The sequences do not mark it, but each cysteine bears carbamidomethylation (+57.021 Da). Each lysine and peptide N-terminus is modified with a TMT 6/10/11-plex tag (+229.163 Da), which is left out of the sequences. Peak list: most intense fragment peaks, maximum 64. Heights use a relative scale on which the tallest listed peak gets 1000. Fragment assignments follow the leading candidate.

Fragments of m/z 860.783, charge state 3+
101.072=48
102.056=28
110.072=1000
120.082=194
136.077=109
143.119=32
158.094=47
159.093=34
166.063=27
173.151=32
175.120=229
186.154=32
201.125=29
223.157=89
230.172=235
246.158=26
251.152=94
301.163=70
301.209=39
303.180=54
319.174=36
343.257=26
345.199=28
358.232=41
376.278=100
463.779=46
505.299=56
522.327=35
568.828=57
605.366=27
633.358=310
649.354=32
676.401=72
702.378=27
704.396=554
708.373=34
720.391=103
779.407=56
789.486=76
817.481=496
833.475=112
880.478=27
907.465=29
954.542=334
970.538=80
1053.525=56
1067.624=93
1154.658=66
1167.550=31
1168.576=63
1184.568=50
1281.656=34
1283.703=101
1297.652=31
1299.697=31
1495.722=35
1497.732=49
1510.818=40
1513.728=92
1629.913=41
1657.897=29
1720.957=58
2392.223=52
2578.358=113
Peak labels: no assignments
Top hit: no peptide assigned
Observed mass: 2579.327 Da

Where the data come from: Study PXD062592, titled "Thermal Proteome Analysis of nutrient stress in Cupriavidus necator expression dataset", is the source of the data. The biological source of the sample is Cupriavidus necator H16. Recorded for this sample: strain: H16; material: cells. Peptides were produced with trypsin as the protease. Analysis was carried out on Q Exactive. Processing: isotope clusters collapsed and converted to charge 1; other peaks left as measured.